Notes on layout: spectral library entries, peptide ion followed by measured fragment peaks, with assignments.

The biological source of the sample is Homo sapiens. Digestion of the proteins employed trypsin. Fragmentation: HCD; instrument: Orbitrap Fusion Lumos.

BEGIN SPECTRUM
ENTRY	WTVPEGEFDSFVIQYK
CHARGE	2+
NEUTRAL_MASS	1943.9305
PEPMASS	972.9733
m/z	abundance	Ion
129.102	62	y1-H2O
130.065	225
136.076	74	Imm-Y
147.113	72	y1
159.092	161	Imm-W
199.108	220	int. PE-CO
227.103	275	int. PE
242.129	82
253.097	512
260.139	117	a2
270.124	999	b2-H2O
271.108	83
284.124	126	int. PEG
288.134	301	b2
310.176	219	y2
369.192	281	b3-H2O
413.167	216	int. PEGE
420.224	122	y3-H2O
421.207	141	y3-NH3
438.235	184	y3
449.203	61	int. DSFV
551.319	233	y4
560.238	63	int. PEGEF
650.388	134	y5
675.262	234	int. PEGEFD
779.875	229	y13++
780.378	265	y13++ iso1
797.458	71	y6
884.488	192	y7
891.352	65
909.363	128
990.420	66
999.515	128	y8
1008.432	209
1121.515	99
1146.584	159	y9
1332.648	237	y11
1461.689	92	y12
1558.744	369	y13
1559.746	408	y13 iso1
END SPECTRUM
Chance of being right: 99%

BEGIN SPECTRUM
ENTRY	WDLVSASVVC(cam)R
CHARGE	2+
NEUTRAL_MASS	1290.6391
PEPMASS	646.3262
m/z	abundance	Ion
130.065	98
132.081	20
136.076	17
159.092	191	Imm-W
170.060	39
175.119	51	y1
185.165	44	int. LV-CO
198.128	18
201.124	22	int. DL-CO
202.087	31
213.160	17	int. LV
214.098	25
229.118	25	int. DL
274.119	34	a2
285.087	199
302.114	517	b2
318.123	40	y2-NH3
328.187	18	int. DLV
335.150	35	y2
370.176	59
387.204	19	a3
389.146	17
398.171	55
415.198	232	b3
417.191	26	y3-NH3
434.219	60	y3
468.262	16
469.244	36
486.272	28
497.240	17
533.288	53	y4
582.337	52
620.320	193	y5
691.357	198	y6
760.379	29	y7-H2O
761.369	19	y7-NH3
778.389	999	y7
877.458	377	y8
990.542	228	y9
1105.569	128	y10
END SPECTRUM
Chance of being right: 99%

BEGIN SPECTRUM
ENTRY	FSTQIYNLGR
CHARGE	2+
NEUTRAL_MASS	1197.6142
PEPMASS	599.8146
m/z	abundance	Ion
119.082	44
120.081	448	Imm-F
129.102	49
136.076	74	Imm-Y
155.082	54
171.077	83
175.119	115	y1
189.102	58
207.113	190	a2
212.103	109	int. TQ-H2O
217.097	92	b2-H2O
230.113	236	int. TQ
232.140	111	y2
233.165	99
235.108	158	b2
242.150	45	int. QI
261.160	85
268.166	66
272.172	93
316.187	51
318.145	111	b3-H2O
332.197	48
339.166	142
340.170	149
345.225	91	y3
353.182	48
373.209	102
423.236	92
443.725	83
446.203	44	b4-H2O
459.268	233	y4
464.214	55	b4
473.759	73	y8-H2O++
622.331	999	y5
649.346	195
735.416	818	y6
846.449	137	y7-NH3
863.474	370	y7
964.522	301	y8
1051.554	188	y9
END SPECTRUM
Chance of being right: 99%

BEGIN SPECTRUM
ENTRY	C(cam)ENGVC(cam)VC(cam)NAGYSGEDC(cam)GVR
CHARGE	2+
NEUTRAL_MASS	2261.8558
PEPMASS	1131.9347
m/z	abundance	Ion
126.055	122
133.043	308	a1
138.055	376
168.066	147
171.077	127
175.119	286	y1
186.076	127
204.087	296
226.118	92
260.106	124	int. VC(cam)
262.085	127	a2
271.140	136	int. NGV
274.092	83
290.081	316	b2
331.209	112	y3
366.139	120
404.123	208	b3
444.118	108	b4-NH3
461.145	484	b4
491.240	839	y4
514.207	87
515.191	318
532.219	243	a5
543.188	150	b5-NH3
560.214	180	b5
606.266	224	y5
629.235	105
792.331	374	y7
879.363	680	y8
1042.427	264	y9
1099.448	999	y10
1113.538	112
1170.484	495	y11
1267.496	86	y12-NH3
1284.528	489	y12
1427.532	165	y13-NH3
1444.558	967	y13
1543.629	407	y14
1686.633	112	y15-NH3
1703.658	608	y15
END SPECTRUM
Chance of being right: 99%